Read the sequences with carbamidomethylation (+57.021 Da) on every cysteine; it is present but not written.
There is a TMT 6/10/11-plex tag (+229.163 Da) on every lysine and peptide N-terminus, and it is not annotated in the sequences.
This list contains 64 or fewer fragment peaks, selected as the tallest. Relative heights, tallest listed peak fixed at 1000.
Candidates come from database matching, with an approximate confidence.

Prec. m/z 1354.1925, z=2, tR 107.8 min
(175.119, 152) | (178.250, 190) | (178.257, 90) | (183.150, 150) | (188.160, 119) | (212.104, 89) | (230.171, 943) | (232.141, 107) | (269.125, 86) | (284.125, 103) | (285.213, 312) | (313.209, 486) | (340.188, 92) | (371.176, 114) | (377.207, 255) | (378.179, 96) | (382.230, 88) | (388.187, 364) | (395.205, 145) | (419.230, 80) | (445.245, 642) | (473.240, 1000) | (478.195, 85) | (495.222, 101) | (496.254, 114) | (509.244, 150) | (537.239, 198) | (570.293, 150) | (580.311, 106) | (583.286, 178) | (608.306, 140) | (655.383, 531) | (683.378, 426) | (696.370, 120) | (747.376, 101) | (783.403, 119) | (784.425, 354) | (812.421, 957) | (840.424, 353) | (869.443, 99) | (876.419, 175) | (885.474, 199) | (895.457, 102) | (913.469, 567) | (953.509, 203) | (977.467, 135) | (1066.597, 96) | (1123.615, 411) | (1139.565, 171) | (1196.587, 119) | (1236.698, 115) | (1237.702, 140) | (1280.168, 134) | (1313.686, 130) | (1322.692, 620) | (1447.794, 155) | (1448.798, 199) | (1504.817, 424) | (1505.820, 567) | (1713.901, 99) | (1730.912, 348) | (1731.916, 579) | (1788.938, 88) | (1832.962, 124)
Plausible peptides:
1) M(+15.99)CPIETPEGPNIGLIGSLSTYGR (99%)
PTMs: oxidation on M1 | Precursor mass error: +5.3 ppm | Share of listed intensity explained: 67% | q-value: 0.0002 | Species: Desulfitobacterium hafniense | Measured neutral mass: 2706.370 Da
Ion assignments:
175.119 y1
230.171 tag ion
232.141 y2
269.125 int. GPN
284.125 int. PEG
340.188 int. PIE
371.176 int. CPI
377.207 b1
378.179 y3-NH3
395.205 y3
473.240 b2-CH4SO
495.222 int. PEGPN
496.254 y4
509.244 a2
537.239 b2
570.293 b3-CH4SO
583.286 y5
608.306 int. PEGPNI
683.378 b4-CH4SO
696.370 y6
747.376 b4
783.403 y7
812.421 b5-CH4SO
840.424 y8
876.419 b5
913.469 b6-CH4SO
953.509 y9
977.467 b6
1066.597 y10
1123.615 y11
1139.565 b8-CH4SO
1196.587 b9-CH4SO
1236.698 y12
1237.702 y12 isotope
1447.794 y14
1448.798 y14 isotope
1504.817 y15
1505.820 y15 isotope
1713.901 y17-NH3
1730.912 y17
1731.916 y17 isotope

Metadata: Sample: Desulfitobacterium hafniense DCB-2. Sample details: strain: DCB-2; material: cells; extract: OFF-Gel peptide fraction; fraction: 02. Enzymatic digestion was performed using trypsin. Mass spectrometer: Orbitrap Fusion Lumos. Fragmentation method: HCD.